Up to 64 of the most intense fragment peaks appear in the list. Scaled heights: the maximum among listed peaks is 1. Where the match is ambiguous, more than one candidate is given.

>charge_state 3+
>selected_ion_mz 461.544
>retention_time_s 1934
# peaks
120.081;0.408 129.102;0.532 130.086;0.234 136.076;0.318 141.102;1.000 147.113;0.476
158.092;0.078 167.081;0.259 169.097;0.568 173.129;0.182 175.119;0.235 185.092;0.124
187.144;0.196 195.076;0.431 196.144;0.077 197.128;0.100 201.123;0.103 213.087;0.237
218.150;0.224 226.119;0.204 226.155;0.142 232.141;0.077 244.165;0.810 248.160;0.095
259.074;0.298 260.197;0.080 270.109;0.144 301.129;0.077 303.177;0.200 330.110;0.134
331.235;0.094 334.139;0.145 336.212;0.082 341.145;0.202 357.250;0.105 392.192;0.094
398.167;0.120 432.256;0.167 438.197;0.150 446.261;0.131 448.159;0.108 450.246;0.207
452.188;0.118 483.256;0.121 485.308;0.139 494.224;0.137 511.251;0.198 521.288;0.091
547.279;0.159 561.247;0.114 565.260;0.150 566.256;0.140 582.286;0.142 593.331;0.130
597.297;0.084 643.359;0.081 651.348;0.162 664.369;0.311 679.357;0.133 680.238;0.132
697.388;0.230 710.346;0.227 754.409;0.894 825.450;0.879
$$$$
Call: HYM[Oxidation]IADDAFAGR [highly likely, 90%]
PTMs: oxidation on M3; Molecular formula: C60H87N17O19S; Explained intensity: 13%; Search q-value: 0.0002; Neutral mass: 1381.610 Da
Fragment matches:
mz,ion
175.119,y1
232.141,y2
303.177,y3
450.246,y4
521.288,y5
301.129,b2
448.159,b3
561.247,b4
158.092,y1-NH3
120.081,immonium F
136.076,immonium Y

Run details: Experimental condition: organism: Metallosphaera javensis; material: whole cells; treatment: none (host monoculture). The peptides come from proteins digested with trypsin. Fragmentation: HCD; instrument: Orbitrap Exploris 480.